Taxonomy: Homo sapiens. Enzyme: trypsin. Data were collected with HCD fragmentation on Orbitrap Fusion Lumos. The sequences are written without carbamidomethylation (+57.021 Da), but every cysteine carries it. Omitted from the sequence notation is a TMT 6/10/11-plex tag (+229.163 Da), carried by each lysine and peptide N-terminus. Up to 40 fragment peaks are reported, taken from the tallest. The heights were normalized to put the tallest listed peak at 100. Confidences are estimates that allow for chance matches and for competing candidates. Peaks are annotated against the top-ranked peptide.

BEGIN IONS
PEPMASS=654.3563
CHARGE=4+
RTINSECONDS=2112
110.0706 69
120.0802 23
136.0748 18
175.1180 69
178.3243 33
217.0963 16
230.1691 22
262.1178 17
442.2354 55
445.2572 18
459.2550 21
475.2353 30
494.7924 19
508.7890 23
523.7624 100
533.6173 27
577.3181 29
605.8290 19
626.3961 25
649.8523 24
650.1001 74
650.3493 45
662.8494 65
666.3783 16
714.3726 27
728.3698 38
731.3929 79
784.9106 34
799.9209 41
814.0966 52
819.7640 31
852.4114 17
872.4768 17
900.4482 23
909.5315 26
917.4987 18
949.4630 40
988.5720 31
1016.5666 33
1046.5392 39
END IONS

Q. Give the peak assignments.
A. {"y10(2+)": 731.39, "precursor-NH3(4+)": 650.10, "y1": 175.12, "H immonium": 110.07, "b10(2+)": 662.85, "b10(3+)": 442.24, "b17(3+)": 814.10, "precursor-NH3(4+) M+1": 650.35, "y11(2+)": 799.92, "b11(2+)": 728.37, "b12(2+)": 784.91, "b7": 1016.57, "a7": 988.57, "b8(2+)": 577.32, "y11(3+)": 533.62, "y5": 909.53, "precursor-H2O(4+)": 649.85, "b7(2+)": 508.79, "intact tag": 230.17, "b6(2+)": 459.26, "b9(2+)": 605.83, "b6": 917.50, "Y immonium": 136.07, "b4-NH3": 666.38}

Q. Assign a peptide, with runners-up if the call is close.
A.
1) ERPAYAVHGNMLHYVKDR (0.99)